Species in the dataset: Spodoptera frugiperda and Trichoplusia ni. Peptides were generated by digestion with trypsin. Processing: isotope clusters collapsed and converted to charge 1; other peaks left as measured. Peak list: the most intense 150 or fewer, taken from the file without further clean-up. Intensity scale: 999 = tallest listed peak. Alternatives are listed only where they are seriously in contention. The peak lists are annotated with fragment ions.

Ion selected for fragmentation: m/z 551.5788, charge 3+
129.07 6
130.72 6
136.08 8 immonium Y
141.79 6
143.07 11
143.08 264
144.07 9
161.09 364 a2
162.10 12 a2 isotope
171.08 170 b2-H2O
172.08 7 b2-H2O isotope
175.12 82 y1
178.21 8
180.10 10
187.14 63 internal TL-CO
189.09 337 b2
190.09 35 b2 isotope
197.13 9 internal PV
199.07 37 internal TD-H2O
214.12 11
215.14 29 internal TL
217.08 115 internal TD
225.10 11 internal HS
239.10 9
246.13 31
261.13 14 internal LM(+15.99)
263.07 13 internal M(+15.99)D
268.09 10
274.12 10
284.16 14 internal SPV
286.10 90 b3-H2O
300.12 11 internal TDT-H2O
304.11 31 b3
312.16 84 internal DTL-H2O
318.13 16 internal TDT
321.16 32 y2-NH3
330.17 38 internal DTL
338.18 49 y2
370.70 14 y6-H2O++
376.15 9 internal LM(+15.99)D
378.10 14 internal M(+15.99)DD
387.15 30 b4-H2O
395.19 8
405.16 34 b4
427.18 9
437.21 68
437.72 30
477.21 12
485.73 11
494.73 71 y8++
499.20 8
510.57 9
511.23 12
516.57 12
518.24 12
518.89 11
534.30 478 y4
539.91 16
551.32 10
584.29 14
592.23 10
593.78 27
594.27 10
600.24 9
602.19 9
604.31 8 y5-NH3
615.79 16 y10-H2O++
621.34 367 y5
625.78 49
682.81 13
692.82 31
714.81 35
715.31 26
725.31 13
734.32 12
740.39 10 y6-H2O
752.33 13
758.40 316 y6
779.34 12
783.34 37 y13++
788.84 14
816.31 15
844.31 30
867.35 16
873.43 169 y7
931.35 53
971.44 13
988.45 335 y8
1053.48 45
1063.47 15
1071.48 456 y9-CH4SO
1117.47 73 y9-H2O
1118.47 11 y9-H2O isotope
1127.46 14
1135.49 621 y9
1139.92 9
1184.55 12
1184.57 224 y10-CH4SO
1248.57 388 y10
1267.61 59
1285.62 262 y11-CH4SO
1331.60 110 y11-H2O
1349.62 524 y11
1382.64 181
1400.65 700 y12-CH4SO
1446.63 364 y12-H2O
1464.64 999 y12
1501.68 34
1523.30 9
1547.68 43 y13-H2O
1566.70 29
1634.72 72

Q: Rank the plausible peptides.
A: STDTLM(+15.99)DDHSPVYR (almost certain)

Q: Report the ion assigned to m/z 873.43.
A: m/z 873.43 = y7; the last 7 residues (DHSPVYR), charge 1+.